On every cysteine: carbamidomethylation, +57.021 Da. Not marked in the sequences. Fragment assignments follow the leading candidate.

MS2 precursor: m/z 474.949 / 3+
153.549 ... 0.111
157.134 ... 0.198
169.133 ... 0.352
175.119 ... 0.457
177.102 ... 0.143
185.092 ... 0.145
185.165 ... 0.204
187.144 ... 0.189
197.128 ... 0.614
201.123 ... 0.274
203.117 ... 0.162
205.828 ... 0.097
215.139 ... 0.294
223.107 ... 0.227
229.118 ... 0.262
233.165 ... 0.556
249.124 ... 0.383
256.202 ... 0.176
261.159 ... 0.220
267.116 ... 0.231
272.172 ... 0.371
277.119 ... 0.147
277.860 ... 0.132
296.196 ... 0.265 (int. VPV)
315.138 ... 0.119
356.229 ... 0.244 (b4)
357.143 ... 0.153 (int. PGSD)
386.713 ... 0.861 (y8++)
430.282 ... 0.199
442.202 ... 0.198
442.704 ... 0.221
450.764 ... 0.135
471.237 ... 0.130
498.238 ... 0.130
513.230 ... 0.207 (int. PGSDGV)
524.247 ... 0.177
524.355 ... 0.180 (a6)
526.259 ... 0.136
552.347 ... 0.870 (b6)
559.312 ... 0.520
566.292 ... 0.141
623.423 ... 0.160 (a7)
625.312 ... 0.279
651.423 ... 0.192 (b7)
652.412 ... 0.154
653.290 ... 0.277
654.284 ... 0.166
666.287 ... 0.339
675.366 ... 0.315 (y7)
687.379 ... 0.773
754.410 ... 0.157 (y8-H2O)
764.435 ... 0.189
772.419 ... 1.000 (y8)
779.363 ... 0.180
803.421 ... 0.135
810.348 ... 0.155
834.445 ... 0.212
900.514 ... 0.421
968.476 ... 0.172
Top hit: KAGVPVVPGSDGVLK, 0.90
Modifications: none
Molecular formula: C64H111N17O19
Monoisotopic mass: 1421.8242 Da
Share of listed intensity explained: 29%
Bond coverage: 4 of 14
Measured neutral mass: 1421.825 Da

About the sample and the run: The sample was prepared from Aquifex aeolicus. The sample: strain: VF5; material: cells; medium: SME mineral medium with H2/CO2 and thiosulfate; time: late exponential phase; extract: soluble fraction. Cleaved with trypsin. MS/MS on Q Exactive, fragmentation by HCD.